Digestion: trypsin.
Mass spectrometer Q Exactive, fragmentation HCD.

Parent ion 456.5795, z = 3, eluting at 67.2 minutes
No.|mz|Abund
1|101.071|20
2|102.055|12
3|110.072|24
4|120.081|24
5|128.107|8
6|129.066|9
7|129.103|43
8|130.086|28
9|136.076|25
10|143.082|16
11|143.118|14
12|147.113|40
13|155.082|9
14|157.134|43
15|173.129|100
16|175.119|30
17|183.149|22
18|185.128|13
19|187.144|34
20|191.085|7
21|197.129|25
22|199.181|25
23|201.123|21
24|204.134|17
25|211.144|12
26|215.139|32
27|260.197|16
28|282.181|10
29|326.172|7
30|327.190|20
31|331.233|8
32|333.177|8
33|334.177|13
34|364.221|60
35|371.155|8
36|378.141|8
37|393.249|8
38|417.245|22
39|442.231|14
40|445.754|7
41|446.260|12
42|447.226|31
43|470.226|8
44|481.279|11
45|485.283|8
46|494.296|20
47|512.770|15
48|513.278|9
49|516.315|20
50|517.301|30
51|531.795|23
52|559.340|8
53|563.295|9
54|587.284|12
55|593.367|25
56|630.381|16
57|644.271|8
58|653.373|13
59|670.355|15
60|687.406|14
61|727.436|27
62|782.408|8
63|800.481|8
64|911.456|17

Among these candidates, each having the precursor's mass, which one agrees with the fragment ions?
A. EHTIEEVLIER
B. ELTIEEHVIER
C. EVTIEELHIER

Answer: B
Tally of matched b and y ions: 2 for A, 9 for B and 2 for C.

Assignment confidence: 99%
Fragment annotation:
102.055,a1
110.072,immonium H
175.119,y1
215.139,a2
326.172,b3-H2O
327.190,y5++
417.245,y3
447.226,y7-H2O++
512.770,y8++
516.315,y4
563.295,y9++
653.373,y5
782.408,y6
911.456,y7